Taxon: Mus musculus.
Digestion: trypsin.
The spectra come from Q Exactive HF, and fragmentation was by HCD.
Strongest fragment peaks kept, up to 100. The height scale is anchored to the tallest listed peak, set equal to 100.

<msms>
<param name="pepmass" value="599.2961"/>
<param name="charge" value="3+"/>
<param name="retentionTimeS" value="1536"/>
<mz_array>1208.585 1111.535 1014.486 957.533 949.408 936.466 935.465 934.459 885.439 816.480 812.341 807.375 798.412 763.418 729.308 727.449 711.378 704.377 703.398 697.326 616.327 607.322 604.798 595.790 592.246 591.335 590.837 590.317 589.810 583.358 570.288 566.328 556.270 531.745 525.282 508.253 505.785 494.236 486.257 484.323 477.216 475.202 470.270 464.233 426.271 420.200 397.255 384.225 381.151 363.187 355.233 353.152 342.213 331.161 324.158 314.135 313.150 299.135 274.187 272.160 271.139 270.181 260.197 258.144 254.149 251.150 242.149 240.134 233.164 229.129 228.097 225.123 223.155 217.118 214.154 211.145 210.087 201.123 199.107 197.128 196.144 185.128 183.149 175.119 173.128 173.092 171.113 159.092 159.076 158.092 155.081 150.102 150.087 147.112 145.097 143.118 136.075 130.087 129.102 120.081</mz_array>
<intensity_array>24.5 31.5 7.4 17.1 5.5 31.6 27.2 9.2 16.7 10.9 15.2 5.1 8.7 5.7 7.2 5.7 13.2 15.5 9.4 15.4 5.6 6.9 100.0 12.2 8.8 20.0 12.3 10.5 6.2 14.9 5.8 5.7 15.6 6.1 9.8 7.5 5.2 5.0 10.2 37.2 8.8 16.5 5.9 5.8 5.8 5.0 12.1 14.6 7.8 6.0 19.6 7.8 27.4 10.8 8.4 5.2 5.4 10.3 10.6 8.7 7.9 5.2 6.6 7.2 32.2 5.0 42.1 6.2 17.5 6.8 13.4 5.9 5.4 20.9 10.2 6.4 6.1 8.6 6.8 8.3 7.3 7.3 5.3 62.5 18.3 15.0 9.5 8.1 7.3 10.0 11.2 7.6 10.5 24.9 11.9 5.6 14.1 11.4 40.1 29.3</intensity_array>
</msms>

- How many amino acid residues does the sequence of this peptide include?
  Its length is 19 residues.

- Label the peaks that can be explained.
  y1+ = 147.112, y2+ = 260.197, y3+ = 397.255, y7+ = 711.378, y8+ = 798.412, y9+ = 885.439, y10+ = 1014.486, y11+ = 1111.535, y11++ = 556.270, y12+ = 1208.585, y12++ = 604.798, b2+ = 173.092, b3+ = 272.160, y1-H2O+ = 129.102, y1-NH3+ = 130.087, y12-H2O++ = 595.790, b2-H2O+ = 155.081, b3-H2O+ = 254.149, b7-H2O+ = 570.288, a2+ = 145.097, int(VAS-H2O) = 240.134, int(VAS) = 258.144, int(PES) = 314.135

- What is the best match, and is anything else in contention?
  ATVASSAPPESSGAADHLK
Estimated confidence: high, 99%
Runners-up: -

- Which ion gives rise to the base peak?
  m/z 604.798 = y12++; the last 12 residues (PPESSGAADHLK), charge 2+.

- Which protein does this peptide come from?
  Protein Shroom3 (Shroom3, Q9QXN0), residues 1304 to 1322.